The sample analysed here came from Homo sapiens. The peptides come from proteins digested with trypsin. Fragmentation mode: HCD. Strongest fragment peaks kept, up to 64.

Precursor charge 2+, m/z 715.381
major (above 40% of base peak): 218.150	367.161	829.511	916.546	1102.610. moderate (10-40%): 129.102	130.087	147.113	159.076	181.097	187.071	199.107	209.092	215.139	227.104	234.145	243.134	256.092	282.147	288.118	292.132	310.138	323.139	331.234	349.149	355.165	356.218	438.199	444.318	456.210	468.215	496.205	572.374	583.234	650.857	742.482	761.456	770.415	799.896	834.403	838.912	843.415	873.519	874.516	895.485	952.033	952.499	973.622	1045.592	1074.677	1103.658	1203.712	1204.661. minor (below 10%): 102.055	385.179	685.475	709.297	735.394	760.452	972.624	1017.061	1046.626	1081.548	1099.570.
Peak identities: a1 = 102.055, y1-H2O = 129.102, y1-NH3 = 130.087, y1 = 147.113, internal-TG = 159.076, internal-GE = 187.071, a2 = 199.107, b2-H2O = 209.092, y2 = 218.150, b2 = 227.104, internal-TGE = 288.118, b3-H2O = 310.138, y3 = 331.234, b4-H2O = 367.161, y4 = 444.318, b5-H2O = 496.205, y5 = 572.374, b6-H2O = 583.234, y13 2+ = 650.857, y7 = 742.482, y8 = 829.511, y9 = 916.546, y10 = 1045.592, y11 = 1102.610
Proposed peptide: EPTGESSGLQLLAK
Posterior probability: 99%
Next best: none in contention
PTMs: none; Chemical formula: C61H104N16O23; Calculated mass: 1428.7460 Da; Share of listed intensity explained: 55%; Cleavages seen: 12 of 13; Protein's organism: Homo sapiens; Neutral mass: 1428.747 Da